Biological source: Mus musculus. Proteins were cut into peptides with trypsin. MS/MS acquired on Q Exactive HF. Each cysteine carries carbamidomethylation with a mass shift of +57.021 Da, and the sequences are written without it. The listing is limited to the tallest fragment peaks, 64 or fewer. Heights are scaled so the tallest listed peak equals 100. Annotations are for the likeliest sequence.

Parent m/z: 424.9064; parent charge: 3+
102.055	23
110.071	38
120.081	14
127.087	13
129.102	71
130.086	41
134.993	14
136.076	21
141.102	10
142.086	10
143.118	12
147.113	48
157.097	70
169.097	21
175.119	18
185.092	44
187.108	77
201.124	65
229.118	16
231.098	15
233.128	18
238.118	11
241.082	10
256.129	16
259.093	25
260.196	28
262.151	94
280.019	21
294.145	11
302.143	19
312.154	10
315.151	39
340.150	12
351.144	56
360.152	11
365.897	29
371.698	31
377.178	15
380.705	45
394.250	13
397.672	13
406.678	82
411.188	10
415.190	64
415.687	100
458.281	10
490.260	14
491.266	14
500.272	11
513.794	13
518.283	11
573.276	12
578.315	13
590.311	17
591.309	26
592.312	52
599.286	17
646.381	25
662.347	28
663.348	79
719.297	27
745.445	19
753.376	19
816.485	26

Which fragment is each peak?
129.102 y1-H2O
201.124 a2
147.113 y1
130.086 y1-NH3
260.196 y2
816.485 y7
646.381 y5
102.055 immonium E
745.445 y6
229.118 b2
578.315 y10-H2O++
513.794 y9-H2O++
340.150 b3-H2O
518.283 y4
500.272 y4-H2O
458.281 y8++

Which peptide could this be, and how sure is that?
* VEEVAVKEEIK | 0.99

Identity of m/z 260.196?
What appears at m/z 260.196 is y2, namely the last 2 residues (IK), charge 1+.

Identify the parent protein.
Neurofilament medium polypeptide (Nefm, P08553), residues 586 to 596.

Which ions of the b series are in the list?
b2.